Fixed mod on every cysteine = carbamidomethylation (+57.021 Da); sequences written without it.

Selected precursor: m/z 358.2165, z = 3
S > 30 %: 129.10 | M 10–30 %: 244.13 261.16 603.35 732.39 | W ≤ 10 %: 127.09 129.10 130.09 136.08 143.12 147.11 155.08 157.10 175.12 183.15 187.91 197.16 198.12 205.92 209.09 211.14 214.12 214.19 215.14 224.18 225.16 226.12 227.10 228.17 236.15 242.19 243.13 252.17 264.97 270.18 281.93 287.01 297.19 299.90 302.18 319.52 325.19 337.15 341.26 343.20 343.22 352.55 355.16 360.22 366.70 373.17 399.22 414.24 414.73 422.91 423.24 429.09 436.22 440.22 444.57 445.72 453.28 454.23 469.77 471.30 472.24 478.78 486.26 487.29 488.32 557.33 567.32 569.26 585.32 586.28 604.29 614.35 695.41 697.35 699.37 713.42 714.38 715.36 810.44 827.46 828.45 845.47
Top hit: VKIEDKVNK
Confidence: high
Modified residues: none | Monoisotopic mass: 1071.6288 Da | Precursor mass error: -1.1 ppm | Source protein: Myomesin-3 (MYOM3, Q5VTT5) | Precursor neutral mass: 1071.628 Da
Annotated peaks:
147.11 → y1
261.16 → y2
360.22 → y3
488.32 → y4
603.35 → y5
302.18 → y5^2+
732.39 → y6
366.70 → y6^2+
845.47 → y7
423.24 → y7^2+
487.29 → y8^2+
228.17 → b2
341.26 → b3
585.32 → b5
713.42 → b6
129.10 → y1-18
130.09 → y1-17
244.13 → y2-17
343.20 → y3-17
471.30 → y4-17
236.15 → y4-17^2+
714.38 → y6-18
715.36 → y6-17
827.46 → y7-18
828.45 → y7-17
414.24 → y7-18^2+
414.73 → y7-17^2+
478.78 → y8-17^2+
211.14 → b2-17
567.32 → b5-18
695.41 → b6-18
557.33 → a5
214.12 → internal VN
214.19 → internal KI-28
215.14 → internal IE-28
242.19 → internal KI
243.13 → internal IE
355.16 → internal EDK-18
373.17 → internal EDK
472.24 → internal EDKV
486.26 → internal KIED

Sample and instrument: Sample from Homo sapiens. Sample details: clinical group: histologically normal; time: adult; material: heart; extract: basic reversed-phase peptide fractionation; method: basic reversed-phase fractionation, LTQ Orbitrap Elite; fraction: 24. The protein sample was treated with trypsin for digestion. Acquired with HCD fragmentation.